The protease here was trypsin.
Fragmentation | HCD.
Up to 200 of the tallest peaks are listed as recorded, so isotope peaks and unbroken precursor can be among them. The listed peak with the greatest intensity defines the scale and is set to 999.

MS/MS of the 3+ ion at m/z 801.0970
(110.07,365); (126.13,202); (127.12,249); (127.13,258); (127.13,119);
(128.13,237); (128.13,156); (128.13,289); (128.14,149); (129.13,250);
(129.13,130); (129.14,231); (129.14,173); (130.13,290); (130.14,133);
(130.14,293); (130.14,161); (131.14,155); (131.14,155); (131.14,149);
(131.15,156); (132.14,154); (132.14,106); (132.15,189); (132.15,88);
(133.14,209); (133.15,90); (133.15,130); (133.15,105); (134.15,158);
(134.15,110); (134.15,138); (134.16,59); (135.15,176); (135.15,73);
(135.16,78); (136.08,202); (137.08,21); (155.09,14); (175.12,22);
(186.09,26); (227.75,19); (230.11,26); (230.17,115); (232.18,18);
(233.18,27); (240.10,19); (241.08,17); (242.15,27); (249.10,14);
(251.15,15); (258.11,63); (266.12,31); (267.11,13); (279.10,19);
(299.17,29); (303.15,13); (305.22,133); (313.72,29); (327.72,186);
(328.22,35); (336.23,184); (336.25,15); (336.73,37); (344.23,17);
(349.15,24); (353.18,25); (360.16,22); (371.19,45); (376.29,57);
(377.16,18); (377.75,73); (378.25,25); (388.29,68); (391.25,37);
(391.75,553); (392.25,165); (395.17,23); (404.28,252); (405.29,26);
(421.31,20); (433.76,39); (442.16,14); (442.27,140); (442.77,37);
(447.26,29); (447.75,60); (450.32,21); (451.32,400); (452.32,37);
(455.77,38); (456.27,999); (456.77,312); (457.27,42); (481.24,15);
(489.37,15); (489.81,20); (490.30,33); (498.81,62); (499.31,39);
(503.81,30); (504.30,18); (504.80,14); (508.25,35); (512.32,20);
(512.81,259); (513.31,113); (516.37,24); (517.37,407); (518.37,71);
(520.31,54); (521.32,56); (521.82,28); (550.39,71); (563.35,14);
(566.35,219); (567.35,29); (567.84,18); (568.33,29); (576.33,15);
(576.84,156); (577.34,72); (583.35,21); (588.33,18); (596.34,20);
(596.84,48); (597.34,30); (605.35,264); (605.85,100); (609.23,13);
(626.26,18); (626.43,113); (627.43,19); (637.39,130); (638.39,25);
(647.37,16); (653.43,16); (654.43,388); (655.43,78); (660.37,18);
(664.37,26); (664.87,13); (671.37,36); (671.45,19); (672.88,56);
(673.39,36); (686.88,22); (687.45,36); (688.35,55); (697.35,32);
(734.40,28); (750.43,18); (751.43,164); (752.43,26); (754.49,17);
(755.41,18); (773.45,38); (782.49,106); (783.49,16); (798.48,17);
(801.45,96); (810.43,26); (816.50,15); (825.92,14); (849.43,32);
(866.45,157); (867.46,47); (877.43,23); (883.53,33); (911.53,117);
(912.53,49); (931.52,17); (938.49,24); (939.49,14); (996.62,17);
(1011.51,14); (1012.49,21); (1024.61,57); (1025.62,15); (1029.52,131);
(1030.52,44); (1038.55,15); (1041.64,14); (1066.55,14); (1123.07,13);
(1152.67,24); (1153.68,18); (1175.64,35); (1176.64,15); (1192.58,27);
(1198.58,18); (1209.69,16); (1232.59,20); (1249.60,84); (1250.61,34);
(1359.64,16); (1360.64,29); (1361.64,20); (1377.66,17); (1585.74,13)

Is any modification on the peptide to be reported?
Yes. Present: a TMTpro tag on the N-terminus and a TMTpro tag on K15.

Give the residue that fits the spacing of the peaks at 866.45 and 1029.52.
The gap equals 163.07 and corresponds to tyrosine (Y), which has a residue mass of 163.06.

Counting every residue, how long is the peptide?
15 amino acid residues.

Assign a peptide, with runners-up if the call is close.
{"(tmtpro)-VLHQELQGYYDNADK(tmtpro)": "99%"}

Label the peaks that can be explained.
[(451.32, "y1"), (566.35, "y2"), (637.39, "y3"), (751.43, "y4"), (866.45, "y5"), (1029.52, "y6"), (1192.58, "y7"), (1249.60, "y8"), (1377.66, "y9"), (404.28, "b1"), (517.37, "b2"), (654.43, "b3"), (327.72, "b3²⁺"), (782.49, "b4"), (391.75, "b4²⁺"), (911.53, "b5"), (456.27, "b5²⁺"), (1024.61, "b6"), (512.81, "b6²⁺"), (1152.67, "b7"), (576.84, "b7²⁺"), (1209.69, "b8"), (605.35, "b8²⁺"), (686.88, "b9²⁺"), (825.92, "b11²⁺"), (734.40, "y4-NH3"), (849.43, "y5-NH3"), (1011.51, "y6-H2O"), (1012.49, "y6-NH3"), (1232.59, "y8-NH3"), (1359.64, "y9-H2O"), (1360.64, "y9-NH3"), (447.26, "b5-H2O²⁺"), (447.75, "b5-NH3²⁺"), (503.81, "b6-H2O²⁺"), (504.30, "b6-NH3²⁺"), (567.84, "b7-H2O²⁺"), (568.33, "b7-NH3²⁺"), (596.34, "b8-H2O²⁺"), (596.84, "b8-NH3²⁺"), (376.29, "a1"), (489.37, "a2"), (626.43, "a3"), (754.49, "a4"), (883.53, "a5"), (996.62, "a6"), (186.09, "QG internal"), (230.11, "QE-CO internal"), (240.10, "QE-H2O internal"), (242.15, "LQ internal"), (251.15, "LH internal"), (258.11, "QE internal"), (266.12, "HQ internal"), (279.10, "YD internal"), (299.17, "LQG internal"), (349.15, "QGY internal"), (353.18, "QEL-H2O internal"), (371.19, "QEL internal"), (377.16, "HQE-H2O internal"), (395.17, "HQE internal"), (442.16, "YYD internal"), (508.25, "LHQE internal"), (110.07, "immonium H"), (136.08, "immonium Y"), (305.22, "tag ion"), (126.13, "reporter ion"), (127.12, "reporter ion"), (127.13, "reporter ion"), (127.13, "reporter ion"), (128.13, "reporter ion"), (128.13, "reporter ion"), (128.13, "reporter ion"), (128.14, "reporter ion"), (129.13, "reporter ion"), (129.13, "reporter ion"), (129.14, "reporter ion"), (129.14, "reporter ion"), (130.13, "reporter ion"), (130.14, "reporter ion"), (130.14, "reporter ion"), (130.14, "reporter ion"), (131.14, "reporter ion"), (131.14, "reporter ion"), (131.14, "reporter ion"), (131.15, "reporter ion"), (132.14, "reporter ion"), (132.14, "reporter ion"), (132.15, "reporter ion"), (132.15, "reporter ion"), (133.14, "reporter ion"), (133.15, "reporter ion"), (133.15, "reporter ion"), (133.15, "reporter ion"), (134.15, "reporter ion"), (134.15, "reporter ion"), (134.15, "reporter ion"), (134.16, "reporter ion"), (135.15, "reporter ion"), (135.15, "reporter ion"), (135.16, "reporter ion"), (137.08, "immonium Y isotope"), (328.22, "b3²⁺ isotope"), (392.25, "b4²⁺ isotope"), (405.29, "b1 isotope"), (452.32, "y1 isotope"), (456.77, "b5²⁺ isotope"), (457.27, "b5²⁺ 2nd isotope"), (504.80, "b6-NH3²⁺ isotope"), (513.31, "b6²⁺ isotope"), (518.37, "b2 isotope"), (567.35, "y2 isotope"), (577.34, "b7²⁺ isotope"), (597.34, "b8-NH3²⁺ isotope"), (605.85, "b8²⁺ isotope"), (627.43, "a3 isotope"), (638.39, "y3 isotope"), (655.43, "b3 isotope"), (752.43, "y4 isotope"), (783.49, "b4 isotope"), (867.46, "y5 isotope"), (912.53, "b5 isotope"), (1025.62, "b6 isotope"), (1030.52, "y6 isotope"), (1153.68, "b7 isotope"), (1250.61, "y8 isotope"), (1361.64, "y9-NH3 isotope")]

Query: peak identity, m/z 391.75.
Ion b4²⁺ is the peak at m/z 391.75: the first 4 residues (VLHQ), charge 2+.

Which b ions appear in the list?
b1, b2, b3, b4, b5, b6, b7, b8, b9 and b11.

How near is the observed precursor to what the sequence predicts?
Computed m/z 801.0930, giving +5.0 ppm error.